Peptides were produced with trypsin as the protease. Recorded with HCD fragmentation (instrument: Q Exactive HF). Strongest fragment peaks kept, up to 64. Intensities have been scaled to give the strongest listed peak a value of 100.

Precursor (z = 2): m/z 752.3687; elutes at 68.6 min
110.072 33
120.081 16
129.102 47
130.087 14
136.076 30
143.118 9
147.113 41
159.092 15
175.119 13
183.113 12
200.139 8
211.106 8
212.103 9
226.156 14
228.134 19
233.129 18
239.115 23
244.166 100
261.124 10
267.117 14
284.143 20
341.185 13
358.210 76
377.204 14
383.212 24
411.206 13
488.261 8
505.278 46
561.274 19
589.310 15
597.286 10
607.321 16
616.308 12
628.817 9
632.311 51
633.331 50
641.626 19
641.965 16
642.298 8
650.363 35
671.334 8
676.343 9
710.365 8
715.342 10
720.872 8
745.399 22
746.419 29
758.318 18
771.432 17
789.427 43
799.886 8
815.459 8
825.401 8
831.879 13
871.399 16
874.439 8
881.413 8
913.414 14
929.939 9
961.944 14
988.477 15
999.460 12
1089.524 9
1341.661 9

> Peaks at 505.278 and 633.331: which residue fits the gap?
Observed difference: 128.053. Matching residue: glutamine (Q). Residue mass: 128.059.

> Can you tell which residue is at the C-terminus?
Lysine [K].

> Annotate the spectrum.
y2 at 244.166, y3 at 358.210, y5 at 633.331, y1-H2O at 129.102, y4 at 505.278, y1 at 147.113, immonium H at 110.072, y6 at 746.419, b2 at 239.115, b7 at 758.318, b8 at 871.399, immonium F at 120.081, b6 at 607.321, b6-H2O at 589.310, y2-H2O at 226.156, y1-NH3 at 130.087, y3-NH3 at 341.185, y5-NH3 at 616.308, b9 at 999.460, int. NP at 212.103, b5-H2O at 488.261

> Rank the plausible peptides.
HTGPITC(triox)LQFNPK, 90%

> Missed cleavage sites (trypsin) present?
Missed sites: 0.